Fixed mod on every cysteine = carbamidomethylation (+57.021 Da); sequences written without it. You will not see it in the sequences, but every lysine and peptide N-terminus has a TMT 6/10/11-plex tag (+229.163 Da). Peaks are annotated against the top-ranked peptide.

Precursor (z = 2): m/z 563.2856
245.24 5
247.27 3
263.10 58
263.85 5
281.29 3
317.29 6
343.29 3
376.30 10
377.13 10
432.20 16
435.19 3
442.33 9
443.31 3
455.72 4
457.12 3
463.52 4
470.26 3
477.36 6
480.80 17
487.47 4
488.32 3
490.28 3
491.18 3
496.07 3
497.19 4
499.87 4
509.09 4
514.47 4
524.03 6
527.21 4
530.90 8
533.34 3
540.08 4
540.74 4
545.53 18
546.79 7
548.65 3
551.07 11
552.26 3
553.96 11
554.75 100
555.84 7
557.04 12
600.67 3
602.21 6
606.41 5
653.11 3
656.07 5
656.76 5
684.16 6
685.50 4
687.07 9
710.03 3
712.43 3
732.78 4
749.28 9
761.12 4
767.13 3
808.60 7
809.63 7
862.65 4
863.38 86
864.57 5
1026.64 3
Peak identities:
y2 263.10
y3 377.13
y5 684.16
b1 343.29
b2 442.33
b3 602.21
b4 749.28
b5 863.38
b2 isotope 443.31
b5 isotope 864.57
Candidate peptides:
1. IVCM[Oxidation]NPF 0.98
PTMs: oxidation on M4
Elemental formula: C47[13C]4H81N10[15N]O13S2
Error: +0.5 ppm
Explained intensity: 33%
Cleavages seen: 5 of 6
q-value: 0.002
From protein: 60S ribosomal protein L10 (PAPYR_5334, A0ABQ8UHV8)

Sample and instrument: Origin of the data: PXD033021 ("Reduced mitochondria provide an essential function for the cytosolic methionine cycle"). Biological source: Paratrimastix pyriformis. Recorded for this sample: material: cells; tmt channels: differential centrifugation subcellular fractions (LOPIT). The digesting enzyme was trypsin. Data were collected with CID fragmentation on Orbitrap Fusion. Fragment masses are of low resolution, good to about 0.5 m/z.